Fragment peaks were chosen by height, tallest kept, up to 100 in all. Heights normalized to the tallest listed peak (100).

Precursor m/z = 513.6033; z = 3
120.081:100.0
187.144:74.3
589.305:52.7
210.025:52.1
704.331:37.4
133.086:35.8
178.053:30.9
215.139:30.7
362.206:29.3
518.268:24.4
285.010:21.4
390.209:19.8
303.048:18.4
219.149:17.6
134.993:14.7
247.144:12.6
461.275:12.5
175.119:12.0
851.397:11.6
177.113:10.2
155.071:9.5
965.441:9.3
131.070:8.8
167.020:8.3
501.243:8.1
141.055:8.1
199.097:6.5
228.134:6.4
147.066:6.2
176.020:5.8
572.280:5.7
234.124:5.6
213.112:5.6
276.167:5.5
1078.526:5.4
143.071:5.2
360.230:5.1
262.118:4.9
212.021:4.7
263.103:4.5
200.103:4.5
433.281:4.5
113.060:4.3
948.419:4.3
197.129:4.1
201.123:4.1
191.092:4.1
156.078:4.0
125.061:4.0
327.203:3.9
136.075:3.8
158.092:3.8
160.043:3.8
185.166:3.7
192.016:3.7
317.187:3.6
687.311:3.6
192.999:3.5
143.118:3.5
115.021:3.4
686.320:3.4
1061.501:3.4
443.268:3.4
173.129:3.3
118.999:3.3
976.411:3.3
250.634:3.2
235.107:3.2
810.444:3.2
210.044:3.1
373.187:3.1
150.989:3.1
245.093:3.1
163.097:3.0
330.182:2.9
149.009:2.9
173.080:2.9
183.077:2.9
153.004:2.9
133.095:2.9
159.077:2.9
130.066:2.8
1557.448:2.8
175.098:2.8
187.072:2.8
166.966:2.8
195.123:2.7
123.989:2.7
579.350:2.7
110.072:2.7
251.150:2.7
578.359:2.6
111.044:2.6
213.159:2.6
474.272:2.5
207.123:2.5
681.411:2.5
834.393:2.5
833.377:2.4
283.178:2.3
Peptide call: TLFVINFDAQNTR
Estimated confidence: 0.99
PTMs: none | Elemental formula: C69H107N19O21 | Calculated mass: 1537.7889 Da | Precursor error: -0.5 ppm | Explained intensity: 59% | Backbone bonds with an ion: 11 of 12 | Precursor neutral mass: 1537.788 Da
Fragment annotation:
ion	m/z
immonium F	120.081
y1-NH3	158.092
int DA-CO	159.077
y1	175.119
int VI-CO	185.166
int DA	187.072
a2	187.144
b2-H2O	197.129
int AQ	200.103
int VI	213.159
b2	215.139
int FV-CO	219.149
int IN	228.134
int NF-CO	234.124
int FD-CO	235.107
int FV	247.144
y4-H2O^2	250.634
int NF	262.118
int FD	263.103
y2	276.167
int VIN	327.203
int LFV	360.230
b3	362.206
y3-NH3	373.187
y3	390.209
a4	433.281
b4-H2O	443.268
b4	461.275
int FVIN	474.272
y4-NH3	501.243
y4	518.268
y5-NH3	572.280
y5	589.305
y6-H2O	686.320
y6-NH3	687.311
y6	704.331
y7	851.397
y8-NH3	948.419
y8	965.441
y9-NH3	1061.501
y9	1078.526

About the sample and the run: The sample is from Arabidopsis thaliana. Sample conditions: strain: Col-0; material: seedlings; time: 2 weeks old. The protein sample was treated with trypsin for digestion. The instrument was Q Exactive, and the fragmentation method was HCD.